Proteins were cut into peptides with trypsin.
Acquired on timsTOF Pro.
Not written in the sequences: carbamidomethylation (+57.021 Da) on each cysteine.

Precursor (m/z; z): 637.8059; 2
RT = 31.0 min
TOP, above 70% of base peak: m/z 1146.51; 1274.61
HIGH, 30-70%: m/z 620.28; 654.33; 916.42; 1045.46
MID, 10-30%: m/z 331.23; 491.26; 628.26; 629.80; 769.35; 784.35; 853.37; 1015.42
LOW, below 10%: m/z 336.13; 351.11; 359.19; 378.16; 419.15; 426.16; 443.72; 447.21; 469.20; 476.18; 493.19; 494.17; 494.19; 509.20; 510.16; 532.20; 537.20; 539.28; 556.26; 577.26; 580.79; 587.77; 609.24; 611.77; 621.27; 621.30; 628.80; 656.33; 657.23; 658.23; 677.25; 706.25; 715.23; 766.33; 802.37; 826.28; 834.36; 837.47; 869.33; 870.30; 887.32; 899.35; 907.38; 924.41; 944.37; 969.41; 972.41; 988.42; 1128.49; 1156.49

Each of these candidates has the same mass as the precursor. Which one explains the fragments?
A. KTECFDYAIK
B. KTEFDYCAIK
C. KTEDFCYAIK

The answer is B.

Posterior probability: 99%
Ions assigned: 331.23 y3; 491.26 y4; 654.33 y5; 769.35 y6; 916.42 y7; 1045.46 y8; 1146.51 y9; 359.19 b3; 784.35 b6; 944.37 b7; 1015.42 b8; 1128.49 b9; 766.33 b6-18; 628.80 parent-18^2; 1274.61 parent; 378.16 internal TEF; 426.16 internal FDY; 493.19 internal TEFD; 510.16 internal DYCA